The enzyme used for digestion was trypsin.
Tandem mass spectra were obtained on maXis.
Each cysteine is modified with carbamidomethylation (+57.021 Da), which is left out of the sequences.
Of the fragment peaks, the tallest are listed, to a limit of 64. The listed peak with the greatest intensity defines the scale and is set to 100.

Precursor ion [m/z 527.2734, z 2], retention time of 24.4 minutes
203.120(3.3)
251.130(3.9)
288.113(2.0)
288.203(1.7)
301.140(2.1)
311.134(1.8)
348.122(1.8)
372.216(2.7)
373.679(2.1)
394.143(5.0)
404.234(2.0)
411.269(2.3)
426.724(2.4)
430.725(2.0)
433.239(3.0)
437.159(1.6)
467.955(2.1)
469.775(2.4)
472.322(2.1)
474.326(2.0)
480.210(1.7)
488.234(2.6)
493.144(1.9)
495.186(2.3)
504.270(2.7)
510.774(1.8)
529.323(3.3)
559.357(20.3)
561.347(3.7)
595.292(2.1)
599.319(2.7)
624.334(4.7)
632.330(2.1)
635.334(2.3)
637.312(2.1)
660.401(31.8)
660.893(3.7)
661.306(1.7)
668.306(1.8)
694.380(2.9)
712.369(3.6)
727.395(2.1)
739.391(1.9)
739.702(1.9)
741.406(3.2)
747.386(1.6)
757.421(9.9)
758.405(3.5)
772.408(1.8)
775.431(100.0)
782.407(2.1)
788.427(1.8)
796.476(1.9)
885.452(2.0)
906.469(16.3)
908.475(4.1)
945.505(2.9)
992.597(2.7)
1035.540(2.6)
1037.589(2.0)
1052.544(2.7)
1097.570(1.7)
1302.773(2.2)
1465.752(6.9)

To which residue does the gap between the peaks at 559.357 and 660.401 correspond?
Observed difference: 101.044. Matching residue: threonine (T). Residue mass: 101.048.

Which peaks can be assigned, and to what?
m/z 288.203: y2
m/z 472.322: y4
m/z 559.357: y5
m/z 660.401: y6
m/z 775.431: y7
m/z 906.469: y8
m/z 394.143: b3
m/z 495.186: b4
m/z 757.421: y7-H2O
m/z 758.405: y7-NH3
m/z 348.122: internal MDT

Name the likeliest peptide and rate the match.
FMDTSALIR
Est. probability: 99%

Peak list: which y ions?
y2, y4, y5, y6, y7 and y8.